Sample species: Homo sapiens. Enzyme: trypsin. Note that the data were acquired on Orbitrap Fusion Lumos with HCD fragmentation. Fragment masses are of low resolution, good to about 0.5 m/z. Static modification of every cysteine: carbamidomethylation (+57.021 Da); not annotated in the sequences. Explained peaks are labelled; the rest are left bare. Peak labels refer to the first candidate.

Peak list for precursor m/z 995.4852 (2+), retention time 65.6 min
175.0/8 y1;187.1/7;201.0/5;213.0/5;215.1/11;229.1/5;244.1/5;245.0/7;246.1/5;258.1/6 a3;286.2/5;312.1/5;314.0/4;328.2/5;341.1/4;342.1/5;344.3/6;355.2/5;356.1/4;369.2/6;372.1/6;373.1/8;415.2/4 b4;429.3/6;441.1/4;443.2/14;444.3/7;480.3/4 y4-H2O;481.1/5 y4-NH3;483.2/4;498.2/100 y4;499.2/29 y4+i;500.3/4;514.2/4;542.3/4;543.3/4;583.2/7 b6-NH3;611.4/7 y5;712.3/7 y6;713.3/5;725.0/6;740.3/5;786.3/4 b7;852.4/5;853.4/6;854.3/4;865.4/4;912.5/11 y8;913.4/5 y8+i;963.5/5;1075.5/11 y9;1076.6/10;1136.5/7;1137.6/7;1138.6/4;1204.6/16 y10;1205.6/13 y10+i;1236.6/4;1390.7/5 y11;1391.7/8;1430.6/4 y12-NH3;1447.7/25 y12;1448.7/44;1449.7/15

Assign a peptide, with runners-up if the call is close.
AVDEQGWEYSITIPPER
Conf.: almost certain
Next best: none in contention

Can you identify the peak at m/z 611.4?
The ion at m/z 611.4 is y5, corresponding to the last 5 residues (IPPER), charge 1+.

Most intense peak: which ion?
Peak m/z 498.2 -> y4: the last 4 residues (PPER), charge 1+.

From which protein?
Dysferlin (DYSF, O75923), residues 1006 to 1022.